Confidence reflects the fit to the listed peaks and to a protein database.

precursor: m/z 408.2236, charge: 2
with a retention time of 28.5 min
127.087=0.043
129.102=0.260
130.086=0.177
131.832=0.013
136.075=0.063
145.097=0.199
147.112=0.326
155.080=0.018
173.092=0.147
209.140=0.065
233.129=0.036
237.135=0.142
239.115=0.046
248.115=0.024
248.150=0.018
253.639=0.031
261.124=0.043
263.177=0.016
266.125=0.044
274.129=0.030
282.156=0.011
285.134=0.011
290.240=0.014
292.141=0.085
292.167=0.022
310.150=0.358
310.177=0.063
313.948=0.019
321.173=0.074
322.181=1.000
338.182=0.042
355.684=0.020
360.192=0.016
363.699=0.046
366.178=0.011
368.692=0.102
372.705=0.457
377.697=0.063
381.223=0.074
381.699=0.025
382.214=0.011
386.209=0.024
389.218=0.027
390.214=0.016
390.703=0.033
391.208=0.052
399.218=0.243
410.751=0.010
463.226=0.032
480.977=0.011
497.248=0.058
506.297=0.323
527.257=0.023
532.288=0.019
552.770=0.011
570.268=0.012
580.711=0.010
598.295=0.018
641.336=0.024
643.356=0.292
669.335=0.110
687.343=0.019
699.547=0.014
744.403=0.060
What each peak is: y1 147.11, y2 310.18, y4 506.30, y5 643.36, y5 2+ 322.18, y6 744.40, y6 2+ 372.71, b2 173.09, b3 310.15, b5 2+ 253.64, b6 669.34, y1-H2O 129.10, y1-NH3 130.09, y2-H2O 292.17, y3-H2O 389.22, y6-H2O 2+ 363.70, b2-H2O 155.08, b3-H2O 292.14, b4-H2O 391.21, a2 145.10, a3 282.16, a6 641.34, parent-H2O 2+ 399.22, internal-HV-CO 209.14, internal-PY-CO 233.13, internal-HV 237.14, internal-TH 239.12, internal-PY 261.12, internal-THV 338.18, internal-VPY 360.19, internal-HVPY 497.25, imm(Y) 136.08
Ranking:
* ATHVPYK [probable]
Formula: C38H58N10O10 | Calculated mass: 814.4337 Da | Precursor mass error: -1.3 ppm | Intensity explained: 85% | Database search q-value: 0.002 | Precursor neutral mass: 814.433 Da | Order taken from the database: V4-P5

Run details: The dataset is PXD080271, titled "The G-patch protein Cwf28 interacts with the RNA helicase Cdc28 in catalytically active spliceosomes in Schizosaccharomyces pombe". Sample: Schizosaccharomyces pombe. The study asks which proteins associate with the essential fission yeast G-patch protein Cwf28, to place it within the spliceosome. Native Cwf28-containing complexes were isolated by tandem affinity purification from a TAP-tagged strain and identified by LC-MS/MS. Two biological replicates were each measured in technical duplicate, with no control pulldown. Digest: trypsin. Spectra were acquired by HCD fragmentation; the instrument was LTQ Orbitrap Elite.